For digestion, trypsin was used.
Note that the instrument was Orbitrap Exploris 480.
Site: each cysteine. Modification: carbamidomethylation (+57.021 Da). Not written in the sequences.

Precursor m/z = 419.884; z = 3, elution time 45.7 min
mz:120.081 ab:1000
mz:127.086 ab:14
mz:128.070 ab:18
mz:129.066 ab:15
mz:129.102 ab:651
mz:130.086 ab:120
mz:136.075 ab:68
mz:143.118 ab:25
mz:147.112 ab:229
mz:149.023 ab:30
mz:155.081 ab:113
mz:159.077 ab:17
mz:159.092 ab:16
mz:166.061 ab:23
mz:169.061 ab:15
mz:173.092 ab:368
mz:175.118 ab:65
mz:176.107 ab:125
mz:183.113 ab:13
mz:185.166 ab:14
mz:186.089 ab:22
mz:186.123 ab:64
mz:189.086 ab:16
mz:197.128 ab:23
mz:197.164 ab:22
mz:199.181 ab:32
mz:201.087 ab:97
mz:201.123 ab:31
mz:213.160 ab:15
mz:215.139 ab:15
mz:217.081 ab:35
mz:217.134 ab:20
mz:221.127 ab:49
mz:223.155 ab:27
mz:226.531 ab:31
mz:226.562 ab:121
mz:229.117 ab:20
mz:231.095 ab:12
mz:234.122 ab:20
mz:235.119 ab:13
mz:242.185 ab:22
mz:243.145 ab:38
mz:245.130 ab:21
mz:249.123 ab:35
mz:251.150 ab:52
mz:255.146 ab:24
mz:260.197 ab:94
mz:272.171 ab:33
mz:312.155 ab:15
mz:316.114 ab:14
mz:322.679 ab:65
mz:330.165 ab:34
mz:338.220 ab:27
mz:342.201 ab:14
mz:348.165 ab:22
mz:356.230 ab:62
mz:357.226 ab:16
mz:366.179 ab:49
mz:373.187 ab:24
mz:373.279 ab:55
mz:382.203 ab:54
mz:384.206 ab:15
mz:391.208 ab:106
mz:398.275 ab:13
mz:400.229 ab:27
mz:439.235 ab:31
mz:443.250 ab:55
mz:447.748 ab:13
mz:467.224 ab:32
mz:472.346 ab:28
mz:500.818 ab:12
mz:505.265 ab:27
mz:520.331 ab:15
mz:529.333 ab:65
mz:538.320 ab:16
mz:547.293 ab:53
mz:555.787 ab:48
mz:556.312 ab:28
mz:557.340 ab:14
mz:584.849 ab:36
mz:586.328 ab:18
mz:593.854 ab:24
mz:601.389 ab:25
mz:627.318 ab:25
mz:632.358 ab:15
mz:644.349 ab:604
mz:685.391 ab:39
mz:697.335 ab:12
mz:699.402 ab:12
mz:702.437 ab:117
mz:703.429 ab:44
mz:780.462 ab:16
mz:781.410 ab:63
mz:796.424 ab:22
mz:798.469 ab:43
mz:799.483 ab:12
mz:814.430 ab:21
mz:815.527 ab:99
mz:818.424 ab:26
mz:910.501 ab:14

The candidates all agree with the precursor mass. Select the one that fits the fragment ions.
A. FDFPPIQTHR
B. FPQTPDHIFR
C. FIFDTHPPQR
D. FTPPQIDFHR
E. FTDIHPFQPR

Option E.

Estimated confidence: very high
Fragment matches: 120.081: F immonium | 644.349: y5 | 391.208: y6^2+ | 322.679: y5^2+ | 175.118: y1 | 781.410: y6 | 547.293: y4 | 221.127: a2 | 366.179: internal DIH | 555.787: y9^2+ | 249.123: b2 | 330.165: internal TDI | 272.171: y2 | 467.224: internal TDIH | 439.235: y7-NH3^2+ | 505.265: y8^2+ | 400.229: y3 | 627.318: y5-NH3 | 373.187: internal PFQ | 255.146: y2-NH3 | 312.155: internal TDI-H2O | 447.748: y7^2+